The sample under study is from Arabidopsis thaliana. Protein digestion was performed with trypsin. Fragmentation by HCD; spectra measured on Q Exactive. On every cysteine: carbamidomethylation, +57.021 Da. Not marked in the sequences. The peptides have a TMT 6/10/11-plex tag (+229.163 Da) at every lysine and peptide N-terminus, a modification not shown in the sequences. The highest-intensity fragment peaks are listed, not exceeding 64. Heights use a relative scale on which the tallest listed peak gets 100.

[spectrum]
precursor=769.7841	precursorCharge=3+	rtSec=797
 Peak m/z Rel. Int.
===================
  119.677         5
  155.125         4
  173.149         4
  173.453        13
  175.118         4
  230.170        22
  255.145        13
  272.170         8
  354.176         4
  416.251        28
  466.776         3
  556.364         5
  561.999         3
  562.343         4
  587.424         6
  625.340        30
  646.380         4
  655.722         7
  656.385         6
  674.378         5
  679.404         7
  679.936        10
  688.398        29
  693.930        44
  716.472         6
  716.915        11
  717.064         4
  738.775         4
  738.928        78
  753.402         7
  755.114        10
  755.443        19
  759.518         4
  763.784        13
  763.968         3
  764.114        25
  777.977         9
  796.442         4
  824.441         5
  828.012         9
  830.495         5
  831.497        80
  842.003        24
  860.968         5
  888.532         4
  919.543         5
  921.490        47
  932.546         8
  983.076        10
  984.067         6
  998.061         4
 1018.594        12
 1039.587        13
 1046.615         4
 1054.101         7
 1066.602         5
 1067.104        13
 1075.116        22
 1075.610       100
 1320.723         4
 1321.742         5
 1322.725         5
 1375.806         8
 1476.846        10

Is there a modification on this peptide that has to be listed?
No.

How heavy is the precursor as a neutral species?
(m/z − 1.00728) × 3 = 2306.330 Da.

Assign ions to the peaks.
831.497 [b3] | 738.928 [y12²⁺] | 921.490 [y9] | 693.930 [b6²⁺] | 625.340 [y6] | 688.398 [y11²⁺] | 416.251 [b3²⁺] | 764.114 [precursor-NH3³⁺] | 842.003 [b9²⁺] | 230.170 [tag ion] | 1067.104 [b14²⁺] | 255.145 [y2-NH3] | 763.784 [precursor-H2O³⁺] | 1018.594 [b13²⁺] | 983.076 [b12²⁺] | 1476.846 [y12] | 777.977 [b8²⁺] | 272.170 [y2] | 932.546 [b4] | 1375.806 [y11] | 753.402 [y7] | 587.424 [b1] | 716.472 [b2] | 860.968 [y14²⁺] | 824.441 [y8] | 556.364 [TPK internal] | 175.118 [y1] | 354.176 [AQPG internal] | 796.442 [y13²⁺] | 466.776 [b4²⁺]

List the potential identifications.
KEDTPKPAQPGQAPR
Confidence in the match: confident